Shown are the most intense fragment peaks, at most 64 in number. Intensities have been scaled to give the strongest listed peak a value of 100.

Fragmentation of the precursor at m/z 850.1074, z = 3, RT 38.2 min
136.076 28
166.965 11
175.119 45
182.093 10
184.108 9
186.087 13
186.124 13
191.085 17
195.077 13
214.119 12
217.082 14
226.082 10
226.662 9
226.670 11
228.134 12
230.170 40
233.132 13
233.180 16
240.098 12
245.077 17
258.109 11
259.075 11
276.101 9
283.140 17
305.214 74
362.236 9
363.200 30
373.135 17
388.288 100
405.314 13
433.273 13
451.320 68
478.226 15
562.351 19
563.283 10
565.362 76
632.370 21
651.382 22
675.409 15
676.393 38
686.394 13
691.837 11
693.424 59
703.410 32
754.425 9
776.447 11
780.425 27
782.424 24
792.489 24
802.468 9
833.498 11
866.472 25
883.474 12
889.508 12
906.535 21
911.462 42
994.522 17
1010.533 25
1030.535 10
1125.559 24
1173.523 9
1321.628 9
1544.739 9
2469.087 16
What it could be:
1) MSMK[TMTpro]EVDEQM[Oxidation]LNVQNK[TMTpro] | near certain, 98%
Modifications: a TMTpro tag on K4, oxidation on M10 and a TMTpro tag on K16 | Chemical formula: C94[13C]14H184N24[15N]4O35S3 | Error: +0.5 ppm | Intensity explained: 47% | Order not shown by the fragments: M1-K4, E8-Q9, M10-L11
Assigned peaks:
136.076 28 ?
166.965 11 ?
175.119 45 ?
182.093 10 ?
184.108 9 ?
186.087 13 ?
186.124 13 ?
191.085 17 a2
195.077 13 ?
214.119 12 ?
217.082 14 ?
226.082 10 ?
226.662 9 ?
226.670 11 ?
228.134 12 ?
230.170 40 ?
233.132 13 ?
233.180 16 ?
240.098 12 ?
245.077 17 ?
258.109 11 ?
259.075 11 ?
276.101 9 ?
283.140 17 ?
305.214 74 cleaved tag
362.236 9 ?
363.200 30 ?
373.135 17 int. DEQ
388.288 100 ?
405.314 13 ?
433.273 13 ?
451.320 68 y1
478.226 15 ?
562.351 19 ?
563.283 10 b7^2
565.362 76 y2
632.370 21 ?
651.382 22 int. SMK[TMTpro]
675.409 15 y3-18
676.393 38 y3-17
686.394 13 ?
691.837 11 b9^2
693.424 59 y3
703.410 32 ?
754.425 9 a4
776.447 11 int. K[TMTpro]EVD
780.425 27 int. SMK[TMTpro]E
782.424 24 b4
792.489 24 y4
802.468 9 ?
833.498 11 ?
866.472 25 ?
883.474 12 a5
889.508 12 y5-17
906.535 21 y5
911.462 42 b5
994.522 17 ?
1010.533 25 b6
1030.535 10 ?
1125.559 24 b7
1173.523 9 ?
1321.628 9 ?
1544.739 9 ?
2469.087 16 ?

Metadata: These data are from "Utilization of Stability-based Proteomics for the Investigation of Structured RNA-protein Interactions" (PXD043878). In terms of species, the sample is from Homo sapiens. Recorded for this sample: strain: LNCaP; material: nuclear lysate. Digestion was done with trypsin. The instrument was Orbitrap Exploris 480, and the fragmentation method was HCD.